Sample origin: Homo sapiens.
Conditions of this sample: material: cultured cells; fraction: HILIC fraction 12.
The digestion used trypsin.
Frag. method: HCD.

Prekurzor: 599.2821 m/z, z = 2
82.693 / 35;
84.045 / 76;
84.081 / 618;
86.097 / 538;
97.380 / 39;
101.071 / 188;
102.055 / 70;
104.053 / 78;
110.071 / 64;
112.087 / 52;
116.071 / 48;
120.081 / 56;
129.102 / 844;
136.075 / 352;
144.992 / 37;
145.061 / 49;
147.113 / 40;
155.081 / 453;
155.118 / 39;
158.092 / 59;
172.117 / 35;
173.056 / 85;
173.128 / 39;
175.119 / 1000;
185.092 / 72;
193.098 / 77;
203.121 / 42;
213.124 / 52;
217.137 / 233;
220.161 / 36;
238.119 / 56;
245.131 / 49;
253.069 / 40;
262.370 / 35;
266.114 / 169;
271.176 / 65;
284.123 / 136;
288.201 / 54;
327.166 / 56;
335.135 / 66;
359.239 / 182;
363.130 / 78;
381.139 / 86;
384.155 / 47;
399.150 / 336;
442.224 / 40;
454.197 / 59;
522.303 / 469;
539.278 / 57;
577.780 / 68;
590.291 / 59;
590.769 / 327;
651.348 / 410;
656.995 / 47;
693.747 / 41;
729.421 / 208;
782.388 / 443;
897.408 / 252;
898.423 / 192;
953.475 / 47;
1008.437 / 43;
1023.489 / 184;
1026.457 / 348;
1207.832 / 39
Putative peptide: [+43.0058]-KEDMEYALR (prob. 99%)
Molecular formula: C50H80N14O18S | Monoisotopic mass: 1196.5496 Da | Error: +0.1 ppm | Share of listed intensity explained: 58% | Backbone bonds with an ion: 8 of 8 | From protein: Serine/arginine-rich splicing factor 9 (SRSF9, Q13242) | Protein positions: 155-163 | Taxon: Homo sapiens | Observed mass: 1196.550 Da | Order taken from the database: none
Marked peaks: {"175.119": "y1", "288.201": "y2", "359.239": "y3", "522.303": "y4", "651.348": "y5", "782.388": "y6", "897.408": "y7", "1026.457": "y8", "158.092": "y1-NH3", "271.176": "y2-NH3", "1008.437": "y8-H2O", "284.123": "b2-NH3", "399.150": "b3-NH3", "590.769": "parent-NH3^2+", "84.045": "imm(E-H2O)", "84.081": "imm(K-NH3)", "86.097": "imm(L/I)", "102.055": "imm(E)", "104.053": "imm(M)", "112.087": "imm(R-NH3)", "136.075": "imm(Y)"}